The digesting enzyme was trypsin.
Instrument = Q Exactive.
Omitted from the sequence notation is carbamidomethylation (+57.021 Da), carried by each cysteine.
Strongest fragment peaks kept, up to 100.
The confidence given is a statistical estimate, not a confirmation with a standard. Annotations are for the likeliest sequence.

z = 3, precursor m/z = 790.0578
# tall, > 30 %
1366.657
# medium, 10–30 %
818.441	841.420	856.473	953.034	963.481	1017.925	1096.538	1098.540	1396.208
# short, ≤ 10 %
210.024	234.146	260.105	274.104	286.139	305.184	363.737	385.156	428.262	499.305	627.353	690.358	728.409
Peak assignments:
* 234.146 = y2+
* 305.184 = y3+
* 690.358 = y6+
* 818.441 = y7+
* 1096.538 = y9+
* 1366.657 = y12+
* 841.420 = y15++
* 286.139 = b3+
* 274.104 = int GES
Sequence: VGESAGWTTIGNVDYKQWAASK (0.90)
Mods: none
Elemental formula: C106H158N28O34
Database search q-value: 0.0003
Neutral mass: 2367.152 Da
Order not fixed by the main ion series: V1-E3, S4-W7, T8-I10, G11-V13, D14-Y15, Q17-A19, S21-K22